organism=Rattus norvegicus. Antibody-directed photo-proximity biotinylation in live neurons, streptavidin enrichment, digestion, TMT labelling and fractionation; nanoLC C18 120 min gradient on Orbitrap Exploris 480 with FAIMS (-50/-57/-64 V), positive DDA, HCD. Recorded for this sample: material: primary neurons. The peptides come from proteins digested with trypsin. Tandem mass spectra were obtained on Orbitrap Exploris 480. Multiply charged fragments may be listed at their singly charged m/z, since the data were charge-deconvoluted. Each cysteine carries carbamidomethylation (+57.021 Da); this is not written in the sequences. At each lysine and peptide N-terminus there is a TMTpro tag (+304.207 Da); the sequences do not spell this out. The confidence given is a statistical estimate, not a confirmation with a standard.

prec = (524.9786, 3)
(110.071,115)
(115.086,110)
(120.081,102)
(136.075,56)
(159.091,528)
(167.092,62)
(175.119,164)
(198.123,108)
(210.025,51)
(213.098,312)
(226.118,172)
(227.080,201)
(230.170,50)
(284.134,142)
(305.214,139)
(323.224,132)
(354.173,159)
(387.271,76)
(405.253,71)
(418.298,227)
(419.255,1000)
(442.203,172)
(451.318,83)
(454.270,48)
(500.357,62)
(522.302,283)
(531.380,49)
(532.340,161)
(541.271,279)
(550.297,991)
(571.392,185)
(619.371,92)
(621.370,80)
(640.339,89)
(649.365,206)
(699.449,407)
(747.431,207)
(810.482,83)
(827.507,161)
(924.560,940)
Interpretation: NMVPQQALVIR 0.99
PTMs: only the fixed ones
Theoretical neutral mass: 1571.9142 Da
Precursor error: -0.2 ppm
Intensity explained: 60%
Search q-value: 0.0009
Order not fixed by the main ion series: V9-I10
Interpreted peaks:
mz,ion
175.119,y1
198.123,int(PQ-CO)
226.118,int(PQ)
305.214,whole tag
387.271,y3
419.255,b1
454.270,y8-NH3(2+)
500.357,y4
522.302,a2
550.297,b2
571.392,y5
621.370,a3
649.365,b3
699.449,y6
810.482,y7-NH3
827.507,y7
924.560,y8